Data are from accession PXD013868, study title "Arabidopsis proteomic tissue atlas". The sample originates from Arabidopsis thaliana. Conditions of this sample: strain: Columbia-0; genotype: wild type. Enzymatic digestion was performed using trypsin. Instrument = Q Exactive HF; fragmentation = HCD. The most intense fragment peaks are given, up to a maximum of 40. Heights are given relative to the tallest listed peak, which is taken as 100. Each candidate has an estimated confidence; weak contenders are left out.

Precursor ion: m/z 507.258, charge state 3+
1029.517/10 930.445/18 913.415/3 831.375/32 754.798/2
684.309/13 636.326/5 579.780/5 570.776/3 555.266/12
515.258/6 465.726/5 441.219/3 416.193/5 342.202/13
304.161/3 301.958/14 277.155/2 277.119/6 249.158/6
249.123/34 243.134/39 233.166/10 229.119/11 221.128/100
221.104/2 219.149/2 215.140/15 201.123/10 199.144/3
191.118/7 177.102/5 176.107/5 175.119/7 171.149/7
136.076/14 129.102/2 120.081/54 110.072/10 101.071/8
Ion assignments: immonium H (110.072); immonium F (120.081); int. VV-CO (171.149); y1 (175.119); int. VV (199.144); int. EV-CO (201.123); int. IE-CO (215.140); a2 (221.128); int. EV (229.119); int. IE (243.134); b2 (249.123); int. FE (277.119); y2 (304.161); int. IEV (342.202); y6²⁺ (416.193); y3 (441.219); y7²⁺ (465.726); y8²⁺ (515.258); y4 (555.266); y9-H2O²⁺ (570.776); y9²⁺ (579.780); y10²⁺ (636.326); y5 (684.309); y6 (831.375); y7-NH3 (913.415); y7 (930.445); y8 (1029.517)
Proposed sequence: TFIEVVFENHER (prob. 0.99)
Measured neutral mass: 1518.752 Da
Order not fixed by the main ion series: T1-F2